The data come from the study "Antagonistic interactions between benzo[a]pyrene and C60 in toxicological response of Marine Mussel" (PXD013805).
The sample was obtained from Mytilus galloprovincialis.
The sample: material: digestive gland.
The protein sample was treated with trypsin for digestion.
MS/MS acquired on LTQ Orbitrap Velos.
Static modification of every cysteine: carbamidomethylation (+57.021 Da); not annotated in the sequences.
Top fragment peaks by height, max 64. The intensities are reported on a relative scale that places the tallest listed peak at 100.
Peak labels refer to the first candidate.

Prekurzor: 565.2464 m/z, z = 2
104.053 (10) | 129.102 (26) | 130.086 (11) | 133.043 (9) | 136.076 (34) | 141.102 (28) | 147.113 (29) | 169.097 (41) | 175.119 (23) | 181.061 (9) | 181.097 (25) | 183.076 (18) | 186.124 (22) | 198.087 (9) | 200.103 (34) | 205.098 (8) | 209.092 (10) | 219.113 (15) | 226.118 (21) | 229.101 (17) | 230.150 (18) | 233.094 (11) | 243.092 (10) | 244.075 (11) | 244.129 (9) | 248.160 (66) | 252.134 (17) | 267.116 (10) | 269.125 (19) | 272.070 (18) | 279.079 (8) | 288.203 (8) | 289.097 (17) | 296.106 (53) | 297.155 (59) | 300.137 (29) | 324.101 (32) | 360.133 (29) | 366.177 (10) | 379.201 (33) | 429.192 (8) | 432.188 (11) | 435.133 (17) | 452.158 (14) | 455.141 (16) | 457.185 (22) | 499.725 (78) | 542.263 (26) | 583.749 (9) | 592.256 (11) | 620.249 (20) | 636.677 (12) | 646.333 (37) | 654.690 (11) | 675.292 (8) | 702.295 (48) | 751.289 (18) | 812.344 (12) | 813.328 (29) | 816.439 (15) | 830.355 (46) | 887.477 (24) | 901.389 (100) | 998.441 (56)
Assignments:
y(1) +K 147.113
y(2) +T 248.160
y(3) +M 379.201
y(4) +Y 542.263
y(5) +C 702.295
y(6) +Q 830.355
y(7) +A 901.389
y(8) +P 998.441
y(8)++ 499.725
b(2) +MP 229.101
b(3) +A 300.137
b(6) +QCY 751.289
y(1)-H2O 129.102
y(1)-NH3 130.086
y(2)-H2O 230.150
y(6)-H2O 812.344
y(6)-NH3 813.328
internal-PA-CO 141.102
internal-PA 169.097
internal-AQ 200.103
internal-MT 233.094
internal-QC 289.097
internal-CY-CO 296.106
internal-PAQ 297.155
internal-CY 324.101
internal-AQC 360.133
internal-QCY 452.158
internal-CYM 455.141
internal-PAQC 457.185
internal-PAQCY 620.249
imm. M 104.053
imm. C(cam) 133.043
imm. Y 136.076
Best hit: MPAQCYMTK, almost certain
Mods: only the fixed ones
Elemental formula: C47H76N12O14S3
Monoisotopic mass: 1128.4766 Da
Explained intensity: 71%
Bond coverage: 8 of 8
Measured neutral mass: 1128.478 Da
Order not shown by the fragments: none